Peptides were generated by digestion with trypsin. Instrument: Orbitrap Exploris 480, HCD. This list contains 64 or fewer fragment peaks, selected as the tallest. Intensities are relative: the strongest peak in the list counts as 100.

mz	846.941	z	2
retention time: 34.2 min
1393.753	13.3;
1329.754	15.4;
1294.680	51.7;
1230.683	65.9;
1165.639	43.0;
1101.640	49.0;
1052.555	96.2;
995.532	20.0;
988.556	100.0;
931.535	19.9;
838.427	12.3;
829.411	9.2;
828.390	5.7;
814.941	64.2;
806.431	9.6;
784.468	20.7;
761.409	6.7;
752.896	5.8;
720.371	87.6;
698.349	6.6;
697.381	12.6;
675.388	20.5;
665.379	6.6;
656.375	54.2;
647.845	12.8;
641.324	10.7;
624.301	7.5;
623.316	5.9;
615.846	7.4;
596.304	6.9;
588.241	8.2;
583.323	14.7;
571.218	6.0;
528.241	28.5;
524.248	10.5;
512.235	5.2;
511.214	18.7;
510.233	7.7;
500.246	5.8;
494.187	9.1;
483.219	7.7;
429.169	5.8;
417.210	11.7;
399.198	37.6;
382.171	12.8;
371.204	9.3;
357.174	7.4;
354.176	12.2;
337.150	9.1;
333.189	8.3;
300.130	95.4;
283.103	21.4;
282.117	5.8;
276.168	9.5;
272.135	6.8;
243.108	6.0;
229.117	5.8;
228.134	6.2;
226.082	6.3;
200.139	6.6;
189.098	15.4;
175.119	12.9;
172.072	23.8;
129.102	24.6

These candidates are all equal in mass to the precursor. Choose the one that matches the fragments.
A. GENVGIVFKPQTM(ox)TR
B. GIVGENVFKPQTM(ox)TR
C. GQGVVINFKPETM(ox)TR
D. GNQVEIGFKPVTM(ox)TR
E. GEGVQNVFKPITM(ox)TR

D.

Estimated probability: 0.99
Marked peaks:
172.072  b2
175.119  y1
200.139  QV-CO internal
228.134  QV internal
229.117  VE internal
243.108  NQ internal
272.135  a3
276.168  y2
282.117  b3-H2O
283.103  b3-NH3
300.130  b3
357.174  QVE internal
371.204  a4
382.171  b4-NH3
399.198  b4
500.246  a5
510.233  b5-H2O
511.214  b5-NH3
524.248  y4
528.241  b5
583.323  y10^2
615.846  y11-CH4SO^2
623.316  y5
624.301  b6-NH3
641.324  b6
647.845  y11^2
656.375  y6-CH4SO
665.379  y12-CH4SO^2
697.381  y12^2
698.349  b7
720.371  y6
752.896  y13-NH3^2
761.409  y13^2
784.468  y7-CH4SO
814.941  parent-CH4SO^2
828.390  b8-NH3
838.427  parent-NH3^2
931.535  y8-CH4SO
988.556  y9-CH4SO
995.532  y8
1052.555  y9
1101.640  y10-CH4SO
1165.639  y10
1230.683  y11-CH4SO
1294.680  y11
1329.754  y12-CH4SO
1393.753  y12